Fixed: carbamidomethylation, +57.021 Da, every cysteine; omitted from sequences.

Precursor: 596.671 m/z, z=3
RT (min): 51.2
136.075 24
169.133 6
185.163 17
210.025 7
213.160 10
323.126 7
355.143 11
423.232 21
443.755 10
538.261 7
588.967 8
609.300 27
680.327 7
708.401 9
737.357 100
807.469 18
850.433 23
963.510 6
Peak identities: 423.232 (y3) | 538.261 (y4) | 609.300 (y5) | 680.327 (y6) | 737.357 (y7) | 850.433 (y8) | 963.510 (y9) | 213.160 (b2) | 708.401 (b8-H2O) | 807.469 (b9-H2O) | 185.163 (a2)
Match: VLVAQGGTVLLGAADTFR - fairly high
Chemical formula: C80H134N22O24
Share of listed intensity explained: 77%
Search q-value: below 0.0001
Protein: Signal recognition particle receptor FtsY (ftsY, A0A9R0U7E0)
Protein positions: 253-270
Species: Amycolatopsis mediterranei
Stretches of unproven order: V1-L2, V3-V9, T16-R18

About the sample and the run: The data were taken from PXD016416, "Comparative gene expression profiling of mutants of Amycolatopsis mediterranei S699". Sample from Amycolatopsis mediterranei S699. Conditions of this sample: material: cells. Proteolysis: trypsin. Instrument of acquisition: Q Exactive.